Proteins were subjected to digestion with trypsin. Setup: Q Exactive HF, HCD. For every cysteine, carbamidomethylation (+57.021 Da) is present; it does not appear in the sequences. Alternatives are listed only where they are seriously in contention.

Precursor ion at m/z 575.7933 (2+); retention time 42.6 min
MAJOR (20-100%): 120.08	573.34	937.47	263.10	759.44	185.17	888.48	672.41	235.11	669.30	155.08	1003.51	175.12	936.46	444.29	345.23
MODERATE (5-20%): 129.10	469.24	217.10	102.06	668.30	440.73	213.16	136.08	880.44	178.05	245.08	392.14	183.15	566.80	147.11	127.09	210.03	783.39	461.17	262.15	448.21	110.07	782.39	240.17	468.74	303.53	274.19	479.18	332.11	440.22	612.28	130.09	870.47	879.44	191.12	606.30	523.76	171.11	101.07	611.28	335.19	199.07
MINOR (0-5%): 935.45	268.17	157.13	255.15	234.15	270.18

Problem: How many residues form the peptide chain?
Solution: A total of 10 residues.

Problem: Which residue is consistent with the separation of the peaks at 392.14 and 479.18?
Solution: The step is 87.04; serine (S) has residue mass 87.03 and matches it.

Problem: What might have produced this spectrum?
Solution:
* FDESVEVAVR | 0.99

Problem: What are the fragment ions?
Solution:
imm E 102.06
imm F 120.08
int(VA) 171.11
y1 175.12
a2 235.11
int(DE) 245.08
b2 263.10
int(VAV) 270.18
y2 274.19
int(DES) 332.11
y3 345.23
b3 392.14
y4 444.29
b4-H2O 461.17
b4 479.18
y5 573.34
y6 672.41
y7 759.44
y8-H2O 870.47
y8 888.48
y9 1003.51

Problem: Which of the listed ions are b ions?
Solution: b2, b3 and b4.